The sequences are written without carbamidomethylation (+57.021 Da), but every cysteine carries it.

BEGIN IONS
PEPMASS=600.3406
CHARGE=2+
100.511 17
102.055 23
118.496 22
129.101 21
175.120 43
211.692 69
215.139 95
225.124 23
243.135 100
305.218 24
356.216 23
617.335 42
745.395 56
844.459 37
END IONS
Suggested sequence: ELLVQEANKR - high
Mods: none; Calculated mass: 1198.6670 Da; Precursor error: -0.3 ppm; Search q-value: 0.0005; Protein match: peptidylprolyl isomerase (H16_A1514, Q0KBH5); Residues: 66-75; Observed mass: 1198.667 Da; Order not fixed by the main ion series: E1-L2, E6-K9
Fragment annotation: 102.06 a1, 175.12 y1, 215.14 a2, 225.12 b2-18, 243.14 b2, 356.22 b3, 617.34 y5, 745.40 y6, 844.46 y7

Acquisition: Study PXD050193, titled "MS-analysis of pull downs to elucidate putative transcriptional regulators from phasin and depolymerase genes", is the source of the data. The sample comes from Cupriavidus necator H16. Sample details: strain: Re2058/pCB113 (derived from H16); material: promoter pull-down eluate from crude protein extract; medium: mineral salts medium with canola oil and urea; treatment: promoter DNA pull-down. enzyme=trypsin. Measurements were performed with Q Exactive HF as the instrument. Fragments with a clear isotope pattern were recalculated as singly charged ions.